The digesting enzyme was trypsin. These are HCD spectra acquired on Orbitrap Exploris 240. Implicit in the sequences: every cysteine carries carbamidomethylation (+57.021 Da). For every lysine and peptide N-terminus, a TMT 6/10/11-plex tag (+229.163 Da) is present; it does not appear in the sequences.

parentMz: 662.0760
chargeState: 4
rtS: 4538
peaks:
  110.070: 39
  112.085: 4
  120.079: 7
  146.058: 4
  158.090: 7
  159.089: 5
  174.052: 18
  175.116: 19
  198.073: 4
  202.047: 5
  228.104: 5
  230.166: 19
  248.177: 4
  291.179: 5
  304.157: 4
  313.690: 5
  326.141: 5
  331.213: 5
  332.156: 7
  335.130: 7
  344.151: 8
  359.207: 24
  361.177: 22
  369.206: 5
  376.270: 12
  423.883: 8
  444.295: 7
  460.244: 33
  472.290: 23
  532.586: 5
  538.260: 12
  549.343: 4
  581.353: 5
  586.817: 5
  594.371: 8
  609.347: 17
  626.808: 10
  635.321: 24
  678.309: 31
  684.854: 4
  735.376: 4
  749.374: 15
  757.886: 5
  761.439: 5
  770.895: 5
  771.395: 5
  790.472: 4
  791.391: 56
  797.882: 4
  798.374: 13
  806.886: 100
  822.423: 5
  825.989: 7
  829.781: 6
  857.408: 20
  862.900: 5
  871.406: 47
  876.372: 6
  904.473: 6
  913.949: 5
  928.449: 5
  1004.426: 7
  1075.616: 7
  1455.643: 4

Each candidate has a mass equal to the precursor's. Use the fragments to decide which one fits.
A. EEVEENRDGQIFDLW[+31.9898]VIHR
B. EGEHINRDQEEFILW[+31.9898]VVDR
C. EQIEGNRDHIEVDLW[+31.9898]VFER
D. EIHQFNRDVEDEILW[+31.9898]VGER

Pick D, EIHQFNRDVEDEILW[+31.9898]VGER. b and y ion matches: 2 for A, 4 for B, 3 for C and 18 for D.

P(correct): 90%
Labelled peaks: b11++ at 806.886 | y6 at 791.391 | b12++ at 871.406 | imm H at 110.070 | y4 at 460.244 | y5 at 678.309 | b1 at 359.207 | b8++ at 635.321 | b2 at 472.290 | y3 at 361.177 | cleaved tag at 230.166 | y1 at 175.116 | b3 at 609.347 | b10++ at 749.374 | b11-NH3++ at 798.374 | b11+++ at 538.260 | b8-NH3++ at 626.808 | y3-NH3 at 344.151 | b8+++ at 423.883 | a2 at 444.295 | internal LW[+31.9898] at 332.156 | imm F at 120.079 | y1-NH3 at 158.090 | y7 at 904.473 | a3 at 581.353 | imm W at 159.089 | b4++ at 369.206 | a1 at 331.213 | b12-NH3++ at 862.900 | b11-H2O++ at 797.882 | y2 at 304.157 | b9++ at 684.854 | imm R-NH3 at 112.085